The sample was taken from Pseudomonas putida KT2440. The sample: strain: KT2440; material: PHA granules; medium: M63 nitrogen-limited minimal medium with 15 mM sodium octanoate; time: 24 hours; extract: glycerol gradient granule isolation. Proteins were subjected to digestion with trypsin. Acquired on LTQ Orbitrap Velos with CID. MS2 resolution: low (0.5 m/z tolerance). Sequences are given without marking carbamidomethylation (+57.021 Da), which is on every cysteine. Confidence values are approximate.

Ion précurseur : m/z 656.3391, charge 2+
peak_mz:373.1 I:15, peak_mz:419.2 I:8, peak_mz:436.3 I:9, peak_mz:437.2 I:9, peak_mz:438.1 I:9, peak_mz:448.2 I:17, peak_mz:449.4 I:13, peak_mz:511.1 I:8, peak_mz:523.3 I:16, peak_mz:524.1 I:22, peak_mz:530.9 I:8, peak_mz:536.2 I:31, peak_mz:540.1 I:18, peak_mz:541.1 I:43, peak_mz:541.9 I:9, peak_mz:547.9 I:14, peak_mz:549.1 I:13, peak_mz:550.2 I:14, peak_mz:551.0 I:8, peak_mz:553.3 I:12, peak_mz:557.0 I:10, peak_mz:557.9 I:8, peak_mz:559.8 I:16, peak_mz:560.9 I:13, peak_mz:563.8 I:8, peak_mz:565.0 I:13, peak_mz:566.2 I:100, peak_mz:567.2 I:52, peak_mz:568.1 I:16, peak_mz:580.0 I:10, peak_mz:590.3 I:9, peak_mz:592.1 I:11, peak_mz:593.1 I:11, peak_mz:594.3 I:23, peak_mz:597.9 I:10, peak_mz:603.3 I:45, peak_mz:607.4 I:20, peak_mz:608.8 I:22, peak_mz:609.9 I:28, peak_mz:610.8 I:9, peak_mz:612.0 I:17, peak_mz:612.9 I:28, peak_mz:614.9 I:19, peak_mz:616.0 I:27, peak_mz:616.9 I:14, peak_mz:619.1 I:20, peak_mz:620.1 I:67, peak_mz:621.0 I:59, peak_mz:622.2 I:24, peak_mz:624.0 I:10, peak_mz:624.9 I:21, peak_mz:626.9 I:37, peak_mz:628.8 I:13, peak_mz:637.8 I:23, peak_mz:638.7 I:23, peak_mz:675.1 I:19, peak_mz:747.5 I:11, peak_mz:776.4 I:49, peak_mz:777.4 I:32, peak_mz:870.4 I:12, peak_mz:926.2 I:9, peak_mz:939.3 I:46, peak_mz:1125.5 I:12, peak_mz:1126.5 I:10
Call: VSDAYTNITTVK, 0.90
Elemental formula: C57H94N14O21
Theoretical neutral mass: 1310.6718 Da
Mass error: -6.2 ppm
Share of listed intensity explained: 17%
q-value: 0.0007
Source protein: Uncharacterized ABC transporter ATP-binding protein HI_1051 (PP_2628, Q88JM1)
Residues: 265-276
Precursor neutral mass: 1310.664 Da
Order not shown by the fragments: V1-S2, D3-A4, T6-I8, T9-K12
Matched peaks: 373.1 b4+ | 448.2 y4+ | 536.2 b5+ | 619.1 b6-H2O+ | 776.4 y7+ | 777.4 y7+ iso1 | 939.3 y8+ | 1125.5 y10+ | 1126.5 y10+ iso1